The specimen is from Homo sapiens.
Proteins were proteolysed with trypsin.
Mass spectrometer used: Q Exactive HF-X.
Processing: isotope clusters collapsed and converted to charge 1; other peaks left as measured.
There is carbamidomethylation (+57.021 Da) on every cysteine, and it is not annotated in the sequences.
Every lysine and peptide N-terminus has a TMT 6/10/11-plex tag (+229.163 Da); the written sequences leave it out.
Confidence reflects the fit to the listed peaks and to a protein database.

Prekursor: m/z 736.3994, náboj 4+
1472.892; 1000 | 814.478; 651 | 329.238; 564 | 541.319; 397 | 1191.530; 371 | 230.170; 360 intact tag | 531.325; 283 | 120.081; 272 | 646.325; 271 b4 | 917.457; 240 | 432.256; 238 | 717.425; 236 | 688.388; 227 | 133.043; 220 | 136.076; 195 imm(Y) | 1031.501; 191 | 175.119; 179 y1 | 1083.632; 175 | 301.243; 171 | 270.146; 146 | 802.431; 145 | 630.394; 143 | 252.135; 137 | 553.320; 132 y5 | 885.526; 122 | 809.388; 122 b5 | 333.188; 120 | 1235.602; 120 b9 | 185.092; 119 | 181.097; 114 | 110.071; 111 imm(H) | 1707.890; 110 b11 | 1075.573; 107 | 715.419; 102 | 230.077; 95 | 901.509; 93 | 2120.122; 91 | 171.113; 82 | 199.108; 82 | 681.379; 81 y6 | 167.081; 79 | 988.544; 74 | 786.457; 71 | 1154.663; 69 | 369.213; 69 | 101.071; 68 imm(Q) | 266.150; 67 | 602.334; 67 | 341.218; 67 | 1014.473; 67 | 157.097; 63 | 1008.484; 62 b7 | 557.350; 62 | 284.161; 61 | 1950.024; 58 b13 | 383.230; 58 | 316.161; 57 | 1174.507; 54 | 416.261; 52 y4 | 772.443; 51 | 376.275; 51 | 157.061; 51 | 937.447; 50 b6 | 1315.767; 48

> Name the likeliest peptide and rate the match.
TAEDYQALNKDIEAQLQHAGLR
Match confidence: 0.99

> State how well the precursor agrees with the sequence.
Compared with the calculated m/z (736.3989), the error amounts to +0.7 ppm.

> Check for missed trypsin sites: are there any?
1 left uncut: after K10.

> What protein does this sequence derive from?
GDH/6PGL endoplasmic bifunctional protein (H6PD, O95479), residues 113 to 134.